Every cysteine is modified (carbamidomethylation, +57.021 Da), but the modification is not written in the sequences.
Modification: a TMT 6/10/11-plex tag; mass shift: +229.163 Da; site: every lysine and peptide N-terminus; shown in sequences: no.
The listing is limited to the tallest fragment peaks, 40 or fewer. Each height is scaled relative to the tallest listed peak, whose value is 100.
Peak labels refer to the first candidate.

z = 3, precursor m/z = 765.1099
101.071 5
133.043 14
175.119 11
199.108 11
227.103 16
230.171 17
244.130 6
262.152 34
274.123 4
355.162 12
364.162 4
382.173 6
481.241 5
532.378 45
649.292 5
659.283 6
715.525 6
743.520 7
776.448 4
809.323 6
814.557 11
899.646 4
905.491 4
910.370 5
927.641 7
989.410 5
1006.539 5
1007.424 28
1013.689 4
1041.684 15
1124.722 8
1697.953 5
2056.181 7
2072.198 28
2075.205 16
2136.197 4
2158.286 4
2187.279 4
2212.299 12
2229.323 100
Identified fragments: 175.12 [y1], 230.17 [tag ion], 532.38 [y2], 715.53 [a3], 743.52 [b3], 776.45 [y4], 814.56 [b4], 899.65 [a5], 905.49 [y5], 927.64 [b5], 1006.54 [y6], 1013.69 [a6], 1041.68 [b6], 1124.72 [b7-CH4SO], 1697.95 [b12-CH4SO]
Sequence: KGVAINM[Oxidation]VTEEDKR (99%)
Modifications: oxidation on M7
Molecular formula: C90[13C]12H176N23[15N]3O30S
Monoisotopic mass: 2292.3080 Da
Precursor mass error: -0.1 ppm
Bond coverage: 9 of 13
Protein: Eukaryotic initiation factor 4A-I (EIF4A1, P60842)
Location: 369-382
Organism: Homo sapiens

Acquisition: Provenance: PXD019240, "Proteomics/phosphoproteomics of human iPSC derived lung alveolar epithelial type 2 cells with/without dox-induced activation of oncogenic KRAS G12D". Derived from Homo sapiens. Recorded for this sample: strain: iPSC line with NKX2-1 GFP and SFTPC tdTomato reporters; material: iPSC-derived alveolar epithelial type 2 cells; genotype: doxycycline-inducible KRAS G12D in AAVS1; extract: whole proteome; tmt mix: doxycycline vs vehicle. The proteins underwent trypsin digestion. Acquired on Q Exactive HF-X. Where isotope peaks gave a fragment's charge, it was converted to its singly charged m/z.